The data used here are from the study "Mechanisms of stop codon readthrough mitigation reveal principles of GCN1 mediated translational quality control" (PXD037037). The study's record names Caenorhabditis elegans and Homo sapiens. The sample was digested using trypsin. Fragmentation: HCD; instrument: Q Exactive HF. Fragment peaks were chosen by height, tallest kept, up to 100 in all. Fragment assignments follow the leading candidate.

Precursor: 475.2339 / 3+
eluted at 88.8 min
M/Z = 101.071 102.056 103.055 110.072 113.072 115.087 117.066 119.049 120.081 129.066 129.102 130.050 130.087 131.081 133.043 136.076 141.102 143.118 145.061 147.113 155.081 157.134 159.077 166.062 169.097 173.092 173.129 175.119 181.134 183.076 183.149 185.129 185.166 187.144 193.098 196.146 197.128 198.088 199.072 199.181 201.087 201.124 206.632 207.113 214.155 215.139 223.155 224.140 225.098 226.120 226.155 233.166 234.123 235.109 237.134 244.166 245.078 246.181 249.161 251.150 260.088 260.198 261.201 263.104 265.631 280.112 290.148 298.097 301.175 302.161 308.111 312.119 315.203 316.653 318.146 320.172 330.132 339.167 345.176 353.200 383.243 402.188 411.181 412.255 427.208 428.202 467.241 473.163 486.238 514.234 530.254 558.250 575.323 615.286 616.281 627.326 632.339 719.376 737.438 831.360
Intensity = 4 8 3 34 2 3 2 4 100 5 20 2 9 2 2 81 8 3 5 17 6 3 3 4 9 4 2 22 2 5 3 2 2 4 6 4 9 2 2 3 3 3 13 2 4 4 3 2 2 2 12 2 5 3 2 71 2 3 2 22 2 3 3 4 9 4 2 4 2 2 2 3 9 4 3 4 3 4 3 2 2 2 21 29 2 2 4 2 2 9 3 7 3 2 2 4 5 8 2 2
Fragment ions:
  147.113 y1+
  244.166 y2+
  315.203 y3+
  412.255 y4+
  206.632 y4++
  575.323 y5+
  632.339 y6+
  719.376 y7+
  251.150 b2+
  411.181 b3+
  558.250 b4+
  129.102 y1-H2O+
  130.087 y1-NH3+
  226.155 y2-H2O+
  831.360 b7-H2O+
  223.155 a2+
  530.254 a4+
  117.066 int(SG-CO)
  141.102 int(PA-CO)
  145.061 int(SG)
  169.097 int(PA)
  207.113 int(FS-CO)
  235.109 int(FS)
  298.097 int(HC[Carbamidomethyl])
  318.146 int(GYP)
  110.072 imm. H
  120.081 imm. F
  133.043 imm. C(cam)
  136.076 imm. Y
Candidate: LHC[Carbamidomethyl]FFSGYPAPK
Confidence: 0.99
Share of listed intensity explained: 67%
Cleavages seen: 10 of 11
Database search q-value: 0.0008
From protein: Neuroglian (sax-7, Q53U87)
Residues: 273-284
Measured neutral mass: 1422.680 Da
Order not fixed by the main ion series: L1-H2